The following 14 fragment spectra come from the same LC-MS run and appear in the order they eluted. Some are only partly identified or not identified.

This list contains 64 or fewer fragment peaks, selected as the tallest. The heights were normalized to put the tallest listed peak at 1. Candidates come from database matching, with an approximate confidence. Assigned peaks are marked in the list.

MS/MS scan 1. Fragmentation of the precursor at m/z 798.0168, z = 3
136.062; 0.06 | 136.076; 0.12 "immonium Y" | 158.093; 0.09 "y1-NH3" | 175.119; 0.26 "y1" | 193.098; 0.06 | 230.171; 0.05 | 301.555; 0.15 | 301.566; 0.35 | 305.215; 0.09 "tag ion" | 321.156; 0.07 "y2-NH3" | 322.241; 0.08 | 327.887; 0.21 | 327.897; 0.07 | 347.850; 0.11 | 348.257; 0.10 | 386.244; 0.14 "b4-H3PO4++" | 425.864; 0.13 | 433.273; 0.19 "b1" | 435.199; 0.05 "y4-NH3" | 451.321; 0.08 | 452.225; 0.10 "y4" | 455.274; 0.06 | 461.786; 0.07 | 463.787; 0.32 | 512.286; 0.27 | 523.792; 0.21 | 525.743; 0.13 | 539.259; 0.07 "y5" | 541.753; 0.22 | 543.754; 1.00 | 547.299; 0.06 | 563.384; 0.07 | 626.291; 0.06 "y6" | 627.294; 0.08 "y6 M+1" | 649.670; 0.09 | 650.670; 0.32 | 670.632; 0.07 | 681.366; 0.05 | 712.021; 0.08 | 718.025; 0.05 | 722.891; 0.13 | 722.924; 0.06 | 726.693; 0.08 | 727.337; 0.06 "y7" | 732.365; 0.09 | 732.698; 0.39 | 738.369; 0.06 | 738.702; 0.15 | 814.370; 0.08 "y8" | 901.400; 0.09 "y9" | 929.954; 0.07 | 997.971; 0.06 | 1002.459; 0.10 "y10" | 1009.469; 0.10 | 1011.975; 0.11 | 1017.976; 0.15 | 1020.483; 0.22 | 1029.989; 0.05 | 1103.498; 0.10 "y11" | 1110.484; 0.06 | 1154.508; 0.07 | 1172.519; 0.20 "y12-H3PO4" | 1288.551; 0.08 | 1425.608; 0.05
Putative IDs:
1) [TMTpro]-QIS[Phospho]RHNS[Phospho]TTSSTSSGGYR at M+2 (0.80)
2) [TMTpro]-QIS[Phospho]RHNST[Phospho]TSSTSSGGYR at M+2 (0.05)
3) none of these (0.15)
The doubt is over which residue is modified.

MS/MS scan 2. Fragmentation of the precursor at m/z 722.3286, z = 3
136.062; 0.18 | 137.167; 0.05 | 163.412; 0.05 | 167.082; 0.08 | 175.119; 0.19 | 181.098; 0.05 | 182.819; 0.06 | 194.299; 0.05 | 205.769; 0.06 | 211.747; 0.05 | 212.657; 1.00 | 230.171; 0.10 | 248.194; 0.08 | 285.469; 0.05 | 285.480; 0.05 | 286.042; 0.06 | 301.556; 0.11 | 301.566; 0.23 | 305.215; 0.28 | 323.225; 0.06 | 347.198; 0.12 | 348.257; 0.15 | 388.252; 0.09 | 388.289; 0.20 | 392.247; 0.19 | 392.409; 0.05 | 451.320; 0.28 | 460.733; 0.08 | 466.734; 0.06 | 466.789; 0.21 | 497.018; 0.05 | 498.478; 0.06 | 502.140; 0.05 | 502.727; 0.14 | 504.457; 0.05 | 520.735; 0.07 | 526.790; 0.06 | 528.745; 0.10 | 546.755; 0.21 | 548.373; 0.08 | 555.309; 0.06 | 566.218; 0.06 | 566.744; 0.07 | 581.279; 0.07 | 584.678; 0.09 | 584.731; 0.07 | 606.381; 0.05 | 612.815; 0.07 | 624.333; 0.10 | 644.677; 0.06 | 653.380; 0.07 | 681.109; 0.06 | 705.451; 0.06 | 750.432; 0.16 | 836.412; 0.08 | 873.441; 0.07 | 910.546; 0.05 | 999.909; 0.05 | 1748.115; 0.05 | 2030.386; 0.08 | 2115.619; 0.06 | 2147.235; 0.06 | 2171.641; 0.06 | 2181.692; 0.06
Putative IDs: unidentified

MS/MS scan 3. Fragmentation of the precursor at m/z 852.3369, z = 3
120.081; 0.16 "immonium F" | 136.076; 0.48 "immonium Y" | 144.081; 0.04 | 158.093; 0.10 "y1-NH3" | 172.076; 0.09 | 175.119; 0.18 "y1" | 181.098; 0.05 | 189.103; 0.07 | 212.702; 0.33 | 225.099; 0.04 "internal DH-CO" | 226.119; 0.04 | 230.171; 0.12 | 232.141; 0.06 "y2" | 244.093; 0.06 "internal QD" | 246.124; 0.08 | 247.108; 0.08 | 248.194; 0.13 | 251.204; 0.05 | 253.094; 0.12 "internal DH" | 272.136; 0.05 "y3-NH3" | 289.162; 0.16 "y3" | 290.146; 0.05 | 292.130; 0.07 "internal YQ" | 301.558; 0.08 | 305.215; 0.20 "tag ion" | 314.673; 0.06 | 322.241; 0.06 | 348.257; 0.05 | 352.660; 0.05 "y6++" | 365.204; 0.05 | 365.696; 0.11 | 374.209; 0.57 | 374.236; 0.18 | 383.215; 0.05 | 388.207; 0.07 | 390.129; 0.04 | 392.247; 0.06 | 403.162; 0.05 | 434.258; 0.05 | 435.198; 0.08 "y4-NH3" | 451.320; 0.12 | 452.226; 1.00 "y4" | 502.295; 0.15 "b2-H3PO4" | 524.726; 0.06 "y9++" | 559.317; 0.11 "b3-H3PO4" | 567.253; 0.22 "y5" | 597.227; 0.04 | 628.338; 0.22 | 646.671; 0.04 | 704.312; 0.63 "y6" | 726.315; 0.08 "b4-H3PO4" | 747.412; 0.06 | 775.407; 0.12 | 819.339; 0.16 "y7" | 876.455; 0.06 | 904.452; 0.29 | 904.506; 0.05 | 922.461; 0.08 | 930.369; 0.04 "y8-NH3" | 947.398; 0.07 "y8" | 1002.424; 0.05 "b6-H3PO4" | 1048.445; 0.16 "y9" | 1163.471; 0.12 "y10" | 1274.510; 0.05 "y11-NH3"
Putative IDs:
1) [TMTpro]-S[Phospho]QGS[Phospho]FEYQDTQDHDYGGR at M+1 (0.60)
2) [TMTpro]-S[Phospho]QGSFEY[Phospho]QDTQDHDYGGR at M+1 (0.40)
The doubt is over which residue is modified.

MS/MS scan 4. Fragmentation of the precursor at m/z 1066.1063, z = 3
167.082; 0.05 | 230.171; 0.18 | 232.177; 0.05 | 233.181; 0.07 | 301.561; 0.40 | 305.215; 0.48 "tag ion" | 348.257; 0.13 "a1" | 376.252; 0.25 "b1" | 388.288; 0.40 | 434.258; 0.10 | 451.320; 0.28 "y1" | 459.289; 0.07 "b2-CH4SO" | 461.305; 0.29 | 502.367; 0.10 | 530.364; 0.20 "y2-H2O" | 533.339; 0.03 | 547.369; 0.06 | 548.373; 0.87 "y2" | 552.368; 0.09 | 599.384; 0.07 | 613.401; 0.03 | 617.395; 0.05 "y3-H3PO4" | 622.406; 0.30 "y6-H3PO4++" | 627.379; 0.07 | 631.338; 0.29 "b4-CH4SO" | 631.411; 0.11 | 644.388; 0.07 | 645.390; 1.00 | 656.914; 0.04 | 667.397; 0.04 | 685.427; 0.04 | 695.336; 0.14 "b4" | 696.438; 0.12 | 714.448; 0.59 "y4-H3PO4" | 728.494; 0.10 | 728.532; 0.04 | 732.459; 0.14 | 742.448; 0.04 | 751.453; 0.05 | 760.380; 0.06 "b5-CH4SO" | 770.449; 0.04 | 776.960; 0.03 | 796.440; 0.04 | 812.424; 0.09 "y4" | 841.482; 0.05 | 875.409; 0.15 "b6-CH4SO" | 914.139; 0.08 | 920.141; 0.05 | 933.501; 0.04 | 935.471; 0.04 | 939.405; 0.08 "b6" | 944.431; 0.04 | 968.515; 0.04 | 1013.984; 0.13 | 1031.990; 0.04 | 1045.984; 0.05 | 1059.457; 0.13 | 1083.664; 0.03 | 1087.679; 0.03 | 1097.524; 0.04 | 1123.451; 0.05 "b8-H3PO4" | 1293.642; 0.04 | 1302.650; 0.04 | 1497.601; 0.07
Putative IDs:
1) [TMTpro]-AM[Oxidation]GDEDS[Phospho]DES[Phospho]GGGS[Phospho]PK[TMTpro]PS[Phospho]PK[TMTpro] (0.85)
2) none of these (0.15)

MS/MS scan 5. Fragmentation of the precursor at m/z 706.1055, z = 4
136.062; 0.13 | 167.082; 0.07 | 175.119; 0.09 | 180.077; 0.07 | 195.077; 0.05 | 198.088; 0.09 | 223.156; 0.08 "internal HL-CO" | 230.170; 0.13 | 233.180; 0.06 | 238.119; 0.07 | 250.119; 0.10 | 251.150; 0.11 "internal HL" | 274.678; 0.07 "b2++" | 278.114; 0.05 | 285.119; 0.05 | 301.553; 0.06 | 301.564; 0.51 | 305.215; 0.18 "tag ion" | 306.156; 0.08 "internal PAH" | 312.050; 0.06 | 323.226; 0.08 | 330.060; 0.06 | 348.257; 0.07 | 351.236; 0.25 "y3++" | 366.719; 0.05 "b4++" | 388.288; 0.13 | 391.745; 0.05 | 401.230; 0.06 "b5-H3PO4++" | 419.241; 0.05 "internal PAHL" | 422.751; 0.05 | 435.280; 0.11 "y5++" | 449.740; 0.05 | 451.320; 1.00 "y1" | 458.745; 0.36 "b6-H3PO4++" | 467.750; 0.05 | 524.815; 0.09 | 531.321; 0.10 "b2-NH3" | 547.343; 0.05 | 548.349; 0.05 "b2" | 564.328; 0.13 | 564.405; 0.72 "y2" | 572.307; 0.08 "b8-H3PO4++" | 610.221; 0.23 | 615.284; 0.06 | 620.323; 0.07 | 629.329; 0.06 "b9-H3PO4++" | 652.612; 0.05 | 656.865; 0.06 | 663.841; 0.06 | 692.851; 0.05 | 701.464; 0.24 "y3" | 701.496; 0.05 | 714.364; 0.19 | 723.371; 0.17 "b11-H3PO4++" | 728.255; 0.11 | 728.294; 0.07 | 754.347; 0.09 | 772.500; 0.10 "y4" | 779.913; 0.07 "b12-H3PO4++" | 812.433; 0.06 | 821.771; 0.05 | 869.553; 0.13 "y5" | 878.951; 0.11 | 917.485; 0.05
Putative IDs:
1) [TMTpro]-SRPSS[Phospho]DLNNSTLQS[Phospho]PAHLK[TMTpro] at M+1 (0.85)
2) [TMTpro]-SRPS[Phospho]SDLNNSTLQS[Phospho]PAHLK[TMTpro] at M+1 (0.10)
The doubt is over which residue is modified.

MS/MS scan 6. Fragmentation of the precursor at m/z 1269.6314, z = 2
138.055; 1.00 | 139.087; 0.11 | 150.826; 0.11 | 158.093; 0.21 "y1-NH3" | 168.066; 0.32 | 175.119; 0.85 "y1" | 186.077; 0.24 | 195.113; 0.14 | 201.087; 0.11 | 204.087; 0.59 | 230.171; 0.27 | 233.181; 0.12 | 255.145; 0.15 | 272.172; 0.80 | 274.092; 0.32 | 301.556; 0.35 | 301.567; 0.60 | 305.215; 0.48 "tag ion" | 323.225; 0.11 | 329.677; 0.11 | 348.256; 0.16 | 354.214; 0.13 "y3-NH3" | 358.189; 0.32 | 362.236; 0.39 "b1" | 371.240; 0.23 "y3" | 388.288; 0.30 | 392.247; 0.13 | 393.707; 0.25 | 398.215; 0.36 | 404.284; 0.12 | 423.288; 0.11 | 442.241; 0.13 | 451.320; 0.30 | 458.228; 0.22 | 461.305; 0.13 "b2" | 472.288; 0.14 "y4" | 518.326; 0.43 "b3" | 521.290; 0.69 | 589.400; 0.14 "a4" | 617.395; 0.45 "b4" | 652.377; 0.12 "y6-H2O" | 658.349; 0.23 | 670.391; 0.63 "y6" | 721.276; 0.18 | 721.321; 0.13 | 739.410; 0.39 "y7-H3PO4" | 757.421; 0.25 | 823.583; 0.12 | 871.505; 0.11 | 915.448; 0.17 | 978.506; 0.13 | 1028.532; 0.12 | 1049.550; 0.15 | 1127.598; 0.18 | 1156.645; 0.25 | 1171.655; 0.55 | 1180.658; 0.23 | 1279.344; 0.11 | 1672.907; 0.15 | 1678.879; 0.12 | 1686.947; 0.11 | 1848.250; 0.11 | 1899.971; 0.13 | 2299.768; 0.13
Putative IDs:
1) [TMTpro]-GVGVPS[Phospho]SPVRAPPDS[Phospho]PTTPVR at M+1 (0.45)
2) [TMTpro]-GVGVPSS[Phospho]PVRAPPDS[Phospho]PTTPVR at M+1 (0.40)
3) none of these (0.15)
The doubt is over which residue is modified.

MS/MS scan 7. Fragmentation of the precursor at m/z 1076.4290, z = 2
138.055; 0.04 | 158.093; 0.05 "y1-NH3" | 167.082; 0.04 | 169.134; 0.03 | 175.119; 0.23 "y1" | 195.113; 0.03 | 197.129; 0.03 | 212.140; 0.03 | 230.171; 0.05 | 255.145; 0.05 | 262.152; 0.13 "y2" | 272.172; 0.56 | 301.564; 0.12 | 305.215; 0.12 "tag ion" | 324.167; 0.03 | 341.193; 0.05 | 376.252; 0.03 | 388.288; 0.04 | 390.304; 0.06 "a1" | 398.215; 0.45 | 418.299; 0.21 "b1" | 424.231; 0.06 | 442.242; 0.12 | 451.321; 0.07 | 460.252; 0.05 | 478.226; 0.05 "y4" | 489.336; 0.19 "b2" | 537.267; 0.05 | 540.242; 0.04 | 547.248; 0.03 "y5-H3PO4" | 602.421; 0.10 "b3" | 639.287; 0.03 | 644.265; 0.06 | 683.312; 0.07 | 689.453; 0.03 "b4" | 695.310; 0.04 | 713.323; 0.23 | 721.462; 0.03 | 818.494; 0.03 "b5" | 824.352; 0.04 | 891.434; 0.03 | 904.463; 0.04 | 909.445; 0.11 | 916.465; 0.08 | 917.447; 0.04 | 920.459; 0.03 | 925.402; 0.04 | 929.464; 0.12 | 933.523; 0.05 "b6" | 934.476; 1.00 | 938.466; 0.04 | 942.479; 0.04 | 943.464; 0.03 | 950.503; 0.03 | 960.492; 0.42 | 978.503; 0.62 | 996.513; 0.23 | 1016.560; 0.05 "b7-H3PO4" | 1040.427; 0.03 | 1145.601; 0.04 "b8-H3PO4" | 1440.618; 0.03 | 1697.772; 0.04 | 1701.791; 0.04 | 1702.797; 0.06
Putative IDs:
1) [TMTpro]-LALSEDT[Phospho]EPS[Phospho]S[Phospho]SESR (0.95)

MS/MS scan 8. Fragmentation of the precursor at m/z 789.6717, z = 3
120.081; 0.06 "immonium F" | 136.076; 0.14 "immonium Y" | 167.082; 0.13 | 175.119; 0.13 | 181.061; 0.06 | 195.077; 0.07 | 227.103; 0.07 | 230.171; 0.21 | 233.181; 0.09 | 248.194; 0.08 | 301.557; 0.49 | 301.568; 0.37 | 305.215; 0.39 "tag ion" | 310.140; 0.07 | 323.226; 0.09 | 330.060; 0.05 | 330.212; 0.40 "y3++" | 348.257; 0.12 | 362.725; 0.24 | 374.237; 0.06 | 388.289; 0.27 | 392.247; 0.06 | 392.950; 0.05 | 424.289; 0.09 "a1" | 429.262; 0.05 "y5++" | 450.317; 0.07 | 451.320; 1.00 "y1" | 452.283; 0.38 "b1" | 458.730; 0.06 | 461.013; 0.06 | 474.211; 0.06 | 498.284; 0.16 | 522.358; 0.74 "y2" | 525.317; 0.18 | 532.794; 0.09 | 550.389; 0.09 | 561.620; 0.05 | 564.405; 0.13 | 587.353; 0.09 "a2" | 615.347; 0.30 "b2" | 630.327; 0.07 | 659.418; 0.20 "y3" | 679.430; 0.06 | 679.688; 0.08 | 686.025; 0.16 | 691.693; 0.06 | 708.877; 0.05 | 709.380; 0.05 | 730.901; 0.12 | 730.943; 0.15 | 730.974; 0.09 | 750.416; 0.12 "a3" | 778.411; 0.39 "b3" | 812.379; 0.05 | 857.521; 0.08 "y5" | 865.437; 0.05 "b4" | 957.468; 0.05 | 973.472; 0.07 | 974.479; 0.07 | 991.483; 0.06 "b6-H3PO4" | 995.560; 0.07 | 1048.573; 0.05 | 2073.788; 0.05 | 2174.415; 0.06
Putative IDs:
1) [TMTpro]-FYYSS[Phospho]GSS[Phospho]S[Phospho]PTHAK[TMTpro] (0.35)
2) [TMTpro]-FYYSS[Phospho]GS[Phospho]SS[Phospho]PTHAK[TMTpro] (0.25)
3) [TMTpro]-FYYSSGS[Phospho]S[Phospho]S[Phospho]PTHAK[TMTpro] (0.20)
4) [TMTpro]-FYYSS[Phospho]GS[Phospho]S[Phospho]SPTHAK[TMTpro] (0.10)
The doubt is over which residue is modified.

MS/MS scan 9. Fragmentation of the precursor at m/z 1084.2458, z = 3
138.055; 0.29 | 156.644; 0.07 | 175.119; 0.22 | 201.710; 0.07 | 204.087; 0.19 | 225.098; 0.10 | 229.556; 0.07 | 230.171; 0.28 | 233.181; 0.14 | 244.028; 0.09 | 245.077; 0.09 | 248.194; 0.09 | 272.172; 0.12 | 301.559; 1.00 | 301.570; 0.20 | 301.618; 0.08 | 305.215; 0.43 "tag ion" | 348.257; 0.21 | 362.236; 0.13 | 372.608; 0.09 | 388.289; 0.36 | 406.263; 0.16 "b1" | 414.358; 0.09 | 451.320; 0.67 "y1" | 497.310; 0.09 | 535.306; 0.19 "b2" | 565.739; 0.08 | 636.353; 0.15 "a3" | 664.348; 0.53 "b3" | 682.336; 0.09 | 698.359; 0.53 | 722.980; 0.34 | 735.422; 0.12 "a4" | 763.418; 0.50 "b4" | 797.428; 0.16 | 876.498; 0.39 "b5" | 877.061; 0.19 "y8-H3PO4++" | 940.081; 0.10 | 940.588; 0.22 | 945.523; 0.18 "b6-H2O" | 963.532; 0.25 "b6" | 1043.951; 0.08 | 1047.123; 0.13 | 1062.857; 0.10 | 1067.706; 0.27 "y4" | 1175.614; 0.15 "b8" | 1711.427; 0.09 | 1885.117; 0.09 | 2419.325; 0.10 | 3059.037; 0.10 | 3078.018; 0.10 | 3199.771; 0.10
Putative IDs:
1) [TMTpro]-TEEVLSPDGS[Phospho]PSK[TMTpro]S[Phospho]PSK[TMTpro]K[TMTpro] at M+1 (0.75)
2) [TMTpro]-TEEVLSPDGS[Phospho]PS[Phospho]K[TMTpro]SPSK[TMTpro]K[TMTpro] at M+1 (0.20)
The doubt is over which residue is modified.

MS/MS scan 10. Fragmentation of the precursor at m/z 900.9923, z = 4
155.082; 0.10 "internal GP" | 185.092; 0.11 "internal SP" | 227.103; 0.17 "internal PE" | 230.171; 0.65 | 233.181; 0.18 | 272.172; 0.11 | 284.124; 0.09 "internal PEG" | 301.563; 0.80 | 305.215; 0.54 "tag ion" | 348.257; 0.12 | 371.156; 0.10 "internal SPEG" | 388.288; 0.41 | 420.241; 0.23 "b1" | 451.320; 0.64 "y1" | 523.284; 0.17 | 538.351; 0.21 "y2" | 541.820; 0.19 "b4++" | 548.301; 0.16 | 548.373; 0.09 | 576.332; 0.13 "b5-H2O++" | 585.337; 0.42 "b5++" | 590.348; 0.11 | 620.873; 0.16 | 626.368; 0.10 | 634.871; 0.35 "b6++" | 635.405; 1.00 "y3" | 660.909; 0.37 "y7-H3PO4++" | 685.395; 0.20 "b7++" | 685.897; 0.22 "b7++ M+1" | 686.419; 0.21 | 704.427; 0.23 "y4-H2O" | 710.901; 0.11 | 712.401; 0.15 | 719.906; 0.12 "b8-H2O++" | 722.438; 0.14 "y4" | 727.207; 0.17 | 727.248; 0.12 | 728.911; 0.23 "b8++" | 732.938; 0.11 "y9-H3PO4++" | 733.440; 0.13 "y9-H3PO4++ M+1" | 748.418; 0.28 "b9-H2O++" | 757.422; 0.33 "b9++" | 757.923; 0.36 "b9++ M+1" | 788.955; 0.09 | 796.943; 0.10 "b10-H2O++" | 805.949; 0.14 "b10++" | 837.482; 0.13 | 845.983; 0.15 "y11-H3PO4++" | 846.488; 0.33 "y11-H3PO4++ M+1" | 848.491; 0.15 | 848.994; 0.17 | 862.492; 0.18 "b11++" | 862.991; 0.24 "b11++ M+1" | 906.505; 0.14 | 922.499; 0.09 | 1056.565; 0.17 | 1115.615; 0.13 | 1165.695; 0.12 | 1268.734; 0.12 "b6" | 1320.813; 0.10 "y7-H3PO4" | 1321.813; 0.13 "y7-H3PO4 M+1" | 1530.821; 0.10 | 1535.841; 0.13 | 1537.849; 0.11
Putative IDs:
1) [TMTpro]-DK[TMTpro]TESVTSGPLSPEGSPS[Phospho]K[TMTpro]SPSK[TMTpro] at M+2 (0.70)
2) [TMTpro]-DK[TMTpro]TESVTSGPLSPEGSPSK[TMTpro]S[Phospho]PSK[TMTpro] at M+2 (0.25)
The doubt is over which residue is modified.

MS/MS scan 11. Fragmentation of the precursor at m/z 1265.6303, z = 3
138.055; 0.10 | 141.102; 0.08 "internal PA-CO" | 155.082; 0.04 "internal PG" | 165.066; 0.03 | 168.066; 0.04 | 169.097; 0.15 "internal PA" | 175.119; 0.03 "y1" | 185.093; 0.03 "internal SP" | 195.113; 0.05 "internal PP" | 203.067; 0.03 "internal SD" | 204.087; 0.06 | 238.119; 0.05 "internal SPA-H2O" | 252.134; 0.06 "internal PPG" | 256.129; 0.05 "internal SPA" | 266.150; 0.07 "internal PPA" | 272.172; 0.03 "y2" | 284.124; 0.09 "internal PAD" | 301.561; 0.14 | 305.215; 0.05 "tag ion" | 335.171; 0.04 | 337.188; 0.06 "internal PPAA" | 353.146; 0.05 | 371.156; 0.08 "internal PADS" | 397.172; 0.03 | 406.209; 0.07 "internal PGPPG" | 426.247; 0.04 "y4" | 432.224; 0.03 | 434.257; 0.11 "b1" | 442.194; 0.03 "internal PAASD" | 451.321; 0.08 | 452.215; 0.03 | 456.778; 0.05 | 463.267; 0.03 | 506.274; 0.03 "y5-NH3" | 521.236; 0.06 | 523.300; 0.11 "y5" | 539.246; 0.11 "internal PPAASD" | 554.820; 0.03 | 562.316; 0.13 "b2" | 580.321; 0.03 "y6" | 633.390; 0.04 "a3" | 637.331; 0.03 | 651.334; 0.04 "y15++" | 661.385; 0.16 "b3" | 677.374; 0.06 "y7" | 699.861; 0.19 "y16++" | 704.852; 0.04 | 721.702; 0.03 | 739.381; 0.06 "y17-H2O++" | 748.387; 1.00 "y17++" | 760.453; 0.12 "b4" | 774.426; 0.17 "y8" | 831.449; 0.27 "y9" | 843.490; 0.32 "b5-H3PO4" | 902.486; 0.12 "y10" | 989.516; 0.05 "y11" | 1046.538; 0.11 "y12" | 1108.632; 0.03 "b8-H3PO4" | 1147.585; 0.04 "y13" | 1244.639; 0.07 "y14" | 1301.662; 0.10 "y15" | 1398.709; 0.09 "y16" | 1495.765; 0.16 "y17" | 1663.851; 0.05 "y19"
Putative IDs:
1) [TMTpro]-EQVVT[Phospho]PPAASDIPADSPAPAPPGPTGSAGPPGPPGPR at M+1 (0.95)

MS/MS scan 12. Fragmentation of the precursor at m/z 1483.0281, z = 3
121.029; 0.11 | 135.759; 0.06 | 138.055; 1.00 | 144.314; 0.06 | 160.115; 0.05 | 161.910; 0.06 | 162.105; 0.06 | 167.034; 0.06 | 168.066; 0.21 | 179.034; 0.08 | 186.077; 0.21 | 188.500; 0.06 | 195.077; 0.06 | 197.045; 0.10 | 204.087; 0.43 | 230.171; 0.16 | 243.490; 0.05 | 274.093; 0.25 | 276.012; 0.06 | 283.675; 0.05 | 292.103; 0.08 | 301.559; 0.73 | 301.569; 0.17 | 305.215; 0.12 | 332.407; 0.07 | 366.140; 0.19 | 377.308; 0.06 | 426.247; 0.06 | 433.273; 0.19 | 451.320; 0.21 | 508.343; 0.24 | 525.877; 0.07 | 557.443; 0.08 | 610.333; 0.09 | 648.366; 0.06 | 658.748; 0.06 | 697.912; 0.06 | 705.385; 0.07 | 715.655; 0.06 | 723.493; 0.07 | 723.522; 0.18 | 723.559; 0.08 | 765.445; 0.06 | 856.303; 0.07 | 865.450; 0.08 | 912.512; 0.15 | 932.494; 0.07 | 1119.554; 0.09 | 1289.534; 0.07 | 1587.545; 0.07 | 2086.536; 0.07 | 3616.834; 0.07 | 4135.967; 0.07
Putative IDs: unassigned

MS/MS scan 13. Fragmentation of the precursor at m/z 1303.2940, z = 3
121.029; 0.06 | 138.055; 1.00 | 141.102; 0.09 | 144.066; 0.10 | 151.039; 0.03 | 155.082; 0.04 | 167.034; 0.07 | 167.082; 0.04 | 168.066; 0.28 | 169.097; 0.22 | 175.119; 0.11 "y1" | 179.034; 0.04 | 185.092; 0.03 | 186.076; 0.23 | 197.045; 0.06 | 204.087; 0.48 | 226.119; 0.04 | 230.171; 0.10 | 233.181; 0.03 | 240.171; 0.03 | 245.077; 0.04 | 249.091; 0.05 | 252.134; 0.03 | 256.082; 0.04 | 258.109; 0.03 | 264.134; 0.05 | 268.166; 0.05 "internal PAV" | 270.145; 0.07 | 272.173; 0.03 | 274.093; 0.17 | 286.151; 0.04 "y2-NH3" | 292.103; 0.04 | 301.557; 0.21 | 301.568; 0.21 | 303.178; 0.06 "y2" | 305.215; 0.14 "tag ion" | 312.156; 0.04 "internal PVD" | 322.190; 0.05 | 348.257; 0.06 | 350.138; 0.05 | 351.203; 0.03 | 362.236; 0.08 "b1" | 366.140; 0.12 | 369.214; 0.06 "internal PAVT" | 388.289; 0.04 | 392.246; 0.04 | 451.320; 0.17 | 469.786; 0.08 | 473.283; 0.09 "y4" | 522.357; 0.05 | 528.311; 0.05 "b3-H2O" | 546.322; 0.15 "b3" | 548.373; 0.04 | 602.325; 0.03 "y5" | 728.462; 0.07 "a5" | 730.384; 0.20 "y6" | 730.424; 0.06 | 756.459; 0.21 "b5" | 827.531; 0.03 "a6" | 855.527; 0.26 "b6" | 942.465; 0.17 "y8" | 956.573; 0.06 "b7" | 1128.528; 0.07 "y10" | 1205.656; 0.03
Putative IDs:
1) [TMTpro]-GPSPLVTM[Oxidation]T[Phospho]PAVPAVTPVDEESSDGEPDQEAVQR at M+2 (0.35)
2) [TMTpro]-GPSPLVTM[Oxidation]TPAVPAVT[Phospho]PVDEESSDGEPDQEAVQR at M+2 (0.25)
3) [TMTpro]-GPSPLVTM[Oxidation]TPAVPAVTPVDEESS[Phospho]DGEPDQEAVQR at M+2 (0.15)
4) [TMTpro]-GPSPLVTM[Oxidation]TPAVPAVTPVDEES[Phospho]SDGEPDQEAVQR at M+2 (0.15)
The doubt is over which residue is modified.

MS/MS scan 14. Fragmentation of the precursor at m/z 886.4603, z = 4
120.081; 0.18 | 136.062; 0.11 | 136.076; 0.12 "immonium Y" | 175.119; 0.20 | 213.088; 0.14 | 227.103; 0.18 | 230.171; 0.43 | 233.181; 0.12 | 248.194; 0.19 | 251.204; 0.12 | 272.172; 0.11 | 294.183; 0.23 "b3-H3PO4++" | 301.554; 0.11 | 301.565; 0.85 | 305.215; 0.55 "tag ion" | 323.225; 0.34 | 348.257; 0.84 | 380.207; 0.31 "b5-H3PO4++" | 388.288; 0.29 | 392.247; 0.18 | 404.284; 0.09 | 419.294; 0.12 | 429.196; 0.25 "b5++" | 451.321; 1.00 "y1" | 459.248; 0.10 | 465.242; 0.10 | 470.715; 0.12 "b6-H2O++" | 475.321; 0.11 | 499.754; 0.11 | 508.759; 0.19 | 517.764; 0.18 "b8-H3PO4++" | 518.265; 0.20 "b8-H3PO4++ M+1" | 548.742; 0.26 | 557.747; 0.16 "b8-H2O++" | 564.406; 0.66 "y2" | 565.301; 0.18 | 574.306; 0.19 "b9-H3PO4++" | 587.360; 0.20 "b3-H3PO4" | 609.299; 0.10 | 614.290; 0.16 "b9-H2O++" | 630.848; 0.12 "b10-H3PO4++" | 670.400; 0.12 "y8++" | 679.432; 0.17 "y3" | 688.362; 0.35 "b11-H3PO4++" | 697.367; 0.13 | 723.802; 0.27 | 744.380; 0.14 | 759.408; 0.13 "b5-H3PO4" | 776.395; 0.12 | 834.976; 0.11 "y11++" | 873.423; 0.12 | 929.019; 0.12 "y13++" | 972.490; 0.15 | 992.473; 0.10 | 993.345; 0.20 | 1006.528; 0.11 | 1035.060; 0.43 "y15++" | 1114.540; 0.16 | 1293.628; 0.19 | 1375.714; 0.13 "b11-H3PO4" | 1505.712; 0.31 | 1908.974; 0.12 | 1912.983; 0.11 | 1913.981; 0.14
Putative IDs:
1) [TMTpro]-RGS[Phospho]GDTSSLIDPDTSLSELRDIYDLK[TMTpro] at M+1 (0.90)

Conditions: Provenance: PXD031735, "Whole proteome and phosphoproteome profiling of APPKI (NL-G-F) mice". The biological material was derived from Mus musculus. Brains lysed, digested, labeled with 16 TMT tags and pooled; basic pH RP fractionation, 95% phosphopeptide enrichment and 5% whole proteome; nano-LC 2.5 h (proteome) or 4 h (phospho) gradient on Q Exactive HF. Sample conditions: material: brain. Enzyme used for proteolysis: trypsin. Fragmentation by HCD; spectra measured on Q Exactive HF.